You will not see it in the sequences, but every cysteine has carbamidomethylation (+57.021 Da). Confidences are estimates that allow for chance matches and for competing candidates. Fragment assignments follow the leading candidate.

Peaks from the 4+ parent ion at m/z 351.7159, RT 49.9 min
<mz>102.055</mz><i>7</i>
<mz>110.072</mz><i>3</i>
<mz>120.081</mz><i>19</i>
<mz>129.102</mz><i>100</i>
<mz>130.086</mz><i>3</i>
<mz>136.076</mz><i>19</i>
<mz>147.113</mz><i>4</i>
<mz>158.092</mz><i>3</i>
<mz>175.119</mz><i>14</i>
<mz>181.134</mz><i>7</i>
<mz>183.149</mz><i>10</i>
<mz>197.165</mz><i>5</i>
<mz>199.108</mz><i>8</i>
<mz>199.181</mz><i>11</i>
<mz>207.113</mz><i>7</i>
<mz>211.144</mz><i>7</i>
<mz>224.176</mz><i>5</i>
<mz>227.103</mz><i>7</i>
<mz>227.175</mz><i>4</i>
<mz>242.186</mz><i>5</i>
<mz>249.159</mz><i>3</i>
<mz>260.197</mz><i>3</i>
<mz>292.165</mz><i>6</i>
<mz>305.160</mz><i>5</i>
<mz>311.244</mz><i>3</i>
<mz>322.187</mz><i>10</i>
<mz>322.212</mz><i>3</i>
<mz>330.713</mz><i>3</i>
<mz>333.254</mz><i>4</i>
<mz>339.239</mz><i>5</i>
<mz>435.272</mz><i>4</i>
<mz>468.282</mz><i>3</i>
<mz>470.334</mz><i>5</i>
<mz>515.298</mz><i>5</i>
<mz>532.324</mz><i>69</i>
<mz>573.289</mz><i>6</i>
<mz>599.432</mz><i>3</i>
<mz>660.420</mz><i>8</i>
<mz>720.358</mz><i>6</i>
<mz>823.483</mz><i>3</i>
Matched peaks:
- imm E, 102.055
- imm F, 120.081
- imm Y, 136.076
- y1-NH3, 158.092
- y1, 175.119
- int. IP-CO, 183.149
- int. PE-CO, 199.108
- int. IP, 211.144
- b2-H2O, 224.176
- int. PE, 227.103
- b2, 242.186
- int. YK, 292.165
- y2-NH3, 305.160
- a3, 311.244
- y2, 322.187
- b3-NH3, 322.212
- y5(2+), 330.713
- b3, 339.239
- y3, 435.272
- b4, 468.282
- y4-NH3, 515.298
- y4, 532.324
- y5, 660.420
- y6, 823.483
Plausible peptides:
- KIPELYKPIFR, 99%
Modified residues: none
Formula: C69H110N16O15
Mass error: +0.6 ppm
Explained intensity: 57%
Backbone bonds with an ion: 9 of 10
Source protein: Dedicator of cytokinesis protein 8 (DOCK8, Q8NF50)
Residues: 2064-2074
Species: Homo sapiens
Precursor neutral mass: 1402.834 Da
Residues whose order the peaks leave open: K1-I2

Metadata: Sample origin: Homo sapiens. Conditions of this sample: material: T lymphocyte nuclei; silac mix: resting vs IL-2 stimulated 5 min. The sample was digested using trypsin. Spectra were acquired by HCD fragmentation.